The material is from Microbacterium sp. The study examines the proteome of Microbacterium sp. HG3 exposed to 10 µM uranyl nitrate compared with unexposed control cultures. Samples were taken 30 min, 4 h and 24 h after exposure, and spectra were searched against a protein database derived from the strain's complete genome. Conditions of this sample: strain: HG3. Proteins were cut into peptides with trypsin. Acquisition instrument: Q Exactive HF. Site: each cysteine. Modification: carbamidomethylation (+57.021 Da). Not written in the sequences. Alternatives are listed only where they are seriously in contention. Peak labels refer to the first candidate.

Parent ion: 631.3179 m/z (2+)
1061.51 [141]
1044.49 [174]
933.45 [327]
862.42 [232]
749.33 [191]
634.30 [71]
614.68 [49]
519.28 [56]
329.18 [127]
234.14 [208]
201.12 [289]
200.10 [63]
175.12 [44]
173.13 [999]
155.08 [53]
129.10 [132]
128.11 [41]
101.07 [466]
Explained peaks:
- y2 +SK, 234.14
- y5 +DAV, 519.28
- y6 +D, 634.30
- y7 +D, 749.33
- y8 +L, 862.42
- y9 +A, 933.45
- y10 +Q, 1061.51
- b2 +TV, 201.12
- b3 +Q, 329.18
- y1-H2O, 129.10
- y10-NH3, 1044.49
- a2, 173.13
- internal-QA, 200.10
- Imm-Q, 101.07
Putative IDs:
- TVQALDDDAVSK (0.99)
Modified residues: none | Elemental formula: C52H88N14O22 | Monoisotopic mass: 1260.6198 Da | Backbone bonds with an ion: 7 of 11 | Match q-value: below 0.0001 | Measured neutral mass: 1260.621 Da | Order taken from the database: T1-V2, D8-V10, S11-K12